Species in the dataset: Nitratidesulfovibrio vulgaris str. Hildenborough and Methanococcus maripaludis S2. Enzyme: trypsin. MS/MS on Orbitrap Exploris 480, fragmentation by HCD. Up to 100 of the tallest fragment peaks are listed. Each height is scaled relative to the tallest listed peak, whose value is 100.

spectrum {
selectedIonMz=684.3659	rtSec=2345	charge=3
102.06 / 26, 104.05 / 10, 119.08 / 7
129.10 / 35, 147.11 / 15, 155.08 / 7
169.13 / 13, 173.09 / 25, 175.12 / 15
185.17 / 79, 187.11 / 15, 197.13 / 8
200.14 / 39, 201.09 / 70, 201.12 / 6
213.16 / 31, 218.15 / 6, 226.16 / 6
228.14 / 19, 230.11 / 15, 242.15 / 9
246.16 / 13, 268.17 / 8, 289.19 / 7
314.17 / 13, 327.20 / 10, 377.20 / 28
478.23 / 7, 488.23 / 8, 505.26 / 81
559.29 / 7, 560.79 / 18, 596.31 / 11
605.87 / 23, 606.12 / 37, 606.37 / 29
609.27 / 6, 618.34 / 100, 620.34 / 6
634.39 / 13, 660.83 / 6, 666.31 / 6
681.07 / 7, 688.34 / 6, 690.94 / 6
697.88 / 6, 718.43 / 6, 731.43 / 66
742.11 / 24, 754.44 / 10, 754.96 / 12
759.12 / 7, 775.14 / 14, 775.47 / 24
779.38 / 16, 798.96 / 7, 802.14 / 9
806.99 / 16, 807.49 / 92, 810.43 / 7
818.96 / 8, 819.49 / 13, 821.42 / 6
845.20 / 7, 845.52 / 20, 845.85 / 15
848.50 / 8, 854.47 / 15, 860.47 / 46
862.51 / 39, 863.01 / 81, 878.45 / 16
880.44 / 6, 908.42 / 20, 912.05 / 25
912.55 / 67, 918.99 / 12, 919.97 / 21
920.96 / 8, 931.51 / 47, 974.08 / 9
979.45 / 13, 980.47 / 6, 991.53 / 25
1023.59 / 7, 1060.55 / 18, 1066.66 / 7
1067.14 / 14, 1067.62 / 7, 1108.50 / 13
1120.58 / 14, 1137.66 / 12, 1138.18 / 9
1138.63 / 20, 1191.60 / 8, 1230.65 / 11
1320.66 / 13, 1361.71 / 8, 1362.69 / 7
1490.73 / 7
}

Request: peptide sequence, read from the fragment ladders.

The 3+ precursor ion, m/z 684.3659, has neutral mass 2050.076 Da.

The y series goes from the C-terminus, and its starting value is water plus a proton (19.018):
y1 175.12: +156.10 = R
y2 246.16: +71.04 = A
y3 377.20: +131.04 = M
y4 505.26: +128.06 = Q
y5 618.34: +113.08 = L/I
y6 731.43: +113.09 = L/I
y7 860.47: +129.04 = E
y8 931.51: +71.04 = A
y9 1060.55: +129.04 = E
y11 1230.65: +170.10 = a mass that would fit A + V, or G + L/I
y12 1361.71: +131.06 = M
Subtracting the last y ion from MH+: 689.37 = a gap that this step does not resolve

b series, N-terminal residue first, counted from a proton (1.007):
b2 213.16: +212.15 = a mass that would fit L/I + V
b(n) 821.42: +608.26 = a gap that this step does not resolve
b(n) 878.45: +57.03 = G
b(n) 991.53: +113.08 = L/I
b(n) 1120.58: +129.05 = E
b(n) 1191.60: +71.02 = A
b(n) 1320.66: +129.06 = E

From b 213.16, y 1361.71 and the neutral mass: 477.22 = a gap that this step does not resolve

Combined: <212.15><477.22>MGLEAELLQMAR. These steps give only the mass of each gap. L = Leu or Ile.

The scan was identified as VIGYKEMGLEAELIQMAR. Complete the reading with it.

- VI: calculated 212.152, observed 212.15
- GYKE: calculated 477.222, observed 477.22
Total: 2050.059 Da calculated, 2050.076 Da from the precursor.

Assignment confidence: 99%
Peak labels: 102.06 is imm. E, 104.05 is imm. M, 175.12 is y1, 185.17 is a2, 213.16 is b2, 246.16 is y2, 314.17 is internal LEA, 377.20 is y3, 478.23 is internal GYKE, 488.23 is y4-17, 505.26 is y4, 560.79 is b10(2+), 596.31 is b11(2+), 618.34 is y5, 660.83 is b12(2+), 731.43 is y6, 821.42 is b7, 860.47 is y7, 878.45 is b8, 919.97 is y16(2+), 931.51 is y8, 991.53 is b9, 1060.55 is y9, 1120.58 is b10, 1191.60 is b11, 1230.65 is y11, 1320.66 is b12, 1361.71 is y12, 1490.73 is y13